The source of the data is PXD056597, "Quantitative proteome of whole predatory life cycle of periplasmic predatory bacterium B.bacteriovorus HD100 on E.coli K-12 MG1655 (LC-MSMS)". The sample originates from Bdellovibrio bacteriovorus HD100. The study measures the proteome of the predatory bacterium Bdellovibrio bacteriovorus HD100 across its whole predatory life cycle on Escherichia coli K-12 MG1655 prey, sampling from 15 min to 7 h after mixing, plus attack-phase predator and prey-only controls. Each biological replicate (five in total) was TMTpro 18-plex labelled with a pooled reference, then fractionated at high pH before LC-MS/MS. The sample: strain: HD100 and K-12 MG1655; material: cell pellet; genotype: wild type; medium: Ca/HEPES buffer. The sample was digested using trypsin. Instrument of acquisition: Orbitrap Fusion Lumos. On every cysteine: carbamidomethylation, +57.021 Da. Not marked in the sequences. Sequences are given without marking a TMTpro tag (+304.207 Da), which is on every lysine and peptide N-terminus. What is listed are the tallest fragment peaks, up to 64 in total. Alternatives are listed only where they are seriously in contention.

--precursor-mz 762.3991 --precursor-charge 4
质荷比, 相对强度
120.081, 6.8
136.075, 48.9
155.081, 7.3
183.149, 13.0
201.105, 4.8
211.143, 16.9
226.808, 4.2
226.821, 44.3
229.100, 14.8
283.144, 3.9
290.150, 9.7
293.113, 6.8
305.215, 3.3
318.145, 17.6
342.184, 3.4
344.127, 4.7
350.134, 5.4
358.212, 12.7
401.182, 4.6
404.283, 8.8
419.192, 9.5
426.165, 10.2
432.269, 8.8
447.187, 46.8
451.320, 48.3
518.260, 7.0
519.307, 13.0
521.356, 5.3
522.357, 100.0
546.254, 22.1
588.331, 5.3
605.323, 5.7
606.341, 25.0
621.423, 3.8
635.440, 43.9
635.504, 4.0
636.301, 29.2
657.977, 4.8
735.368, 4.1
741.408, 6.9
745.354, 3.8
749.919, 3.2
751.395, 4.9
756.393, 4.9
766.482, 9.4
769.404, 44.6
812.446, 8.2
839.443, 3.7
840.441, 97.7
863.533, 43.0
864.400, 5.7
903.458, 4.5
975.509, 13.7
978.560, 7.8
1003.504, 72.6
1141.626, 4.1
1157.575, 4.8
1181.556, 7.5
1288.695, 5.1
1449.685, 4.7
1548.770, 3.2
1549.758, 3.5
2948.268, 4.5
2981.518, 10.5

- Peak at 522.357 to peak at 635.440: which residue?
  The two peaks differ by 113.083; this matches leucine or isoleucine (L/I), residue mass 113.084.

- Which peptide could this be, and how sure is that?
  VDSYAYPGYEVPIFYDPMIAK (confidence 0.99)

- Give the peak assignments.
  451.320	y1
522.357	y2
635.440	y3
766.482	y4
863.533	y5
432.269	y5++
978.560	y6
1141.626	y7
1288.695	y8
749.919	y10++
404.283	b1
519.307	b2
606.341	b3
769.404	b4
840.441	b5
1003.504	b6
1157.575	b8
1449.685	b10
741.408	y10-NH3++
588.331	b3-H2O
751.395	b4-H2O
812.446	a5
975.509	a6
155.081	internal PG
183.149	internal PI-CO
201.105	internal PM-CO
211.143	internal PI
229.100	internal PM
293.113	internal YE
318.145	internal YPG
342.184	internal PMI
344.127	internal DPM
350.134	internal GYE
358.212	internal PIF
426.165	internal FYD
447.187	internal PGYE
546.254	internal PGYEV
636.301	internal PIFYD
120.081	Imm-F
136.075	Imm-Y
305.215	intact tag